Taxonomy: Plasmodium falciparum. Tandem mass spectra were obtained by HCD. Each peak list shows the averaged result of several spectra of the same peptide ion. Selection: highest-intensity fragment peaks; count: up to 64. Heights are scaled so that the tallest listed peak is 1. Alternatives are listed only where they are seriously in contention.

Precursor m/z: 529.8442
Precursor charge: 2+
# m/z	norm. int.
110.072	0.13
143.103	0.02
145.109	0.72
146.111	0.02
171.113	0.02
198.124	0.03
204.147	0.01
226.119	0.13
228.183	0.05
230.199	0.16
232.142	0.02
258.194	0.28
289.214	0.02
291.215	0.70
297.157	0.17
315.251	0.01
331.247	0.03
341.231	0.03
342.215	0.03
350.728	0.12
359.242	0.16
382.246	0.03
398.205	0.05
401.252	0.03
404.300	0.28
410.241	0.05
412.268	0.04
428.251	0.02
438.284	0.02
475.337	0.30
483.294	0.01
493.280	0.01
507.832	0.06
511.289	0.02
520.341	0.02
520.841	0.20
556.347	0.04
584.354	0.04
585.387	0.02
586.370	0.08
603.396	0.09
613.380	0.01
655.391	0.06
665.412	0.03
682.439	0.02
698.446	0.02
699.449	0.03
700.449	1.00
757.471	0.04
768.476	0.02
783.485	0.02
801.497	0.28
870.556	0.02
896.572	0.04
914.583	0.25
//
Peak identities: 291.215 y_1; 404.300 y_2; 475.337 y_3; 603.396 y_4; 700.449 y_5; 350.728 y_5++; 801.497 y_6; 401.252 y_6++; 258.194 b_1; 359.242 b_2; 584.354 b_4; 655.391 b_5; 768.476 b_6; 585.387 y_4-H2O; 586.370 y_4-NH3; 342.215 y_5-NH3++; 783.485 y_6-H2O; 341.231 b_2-H2O; 438.284 b_3-H2O; 230.199 a_1; 331.247 a_2; 520.841 prec-H2O++; 198.124 internal PQ-CO; 226.119 internal PQ; 297.157 internal PQA; 398.205 internal TPQA; 410.241 internal PQAL; 145.109 cleaved tag; 146.111 cleaved tag iso1
Putative peptide: (+144.10)-LTPQALK(+144.10)
Match confidence: secure, 99%
Mods: an iTRAQ 4-plex tag on the N-terminus and an iTRAQ 4-plex tag on K7
Chemical formula: C43[13C]6H87N11[15N]2O12
Monoisotopic mass: 1057.6739 Da
Share of listed intensity explained: 83%
Source protein: Eukaryotic translation initiation factor 2 subunit 1 (eIF2alpha, Q8IBH7)
Location: 184-190
Order not shown by the fragments: none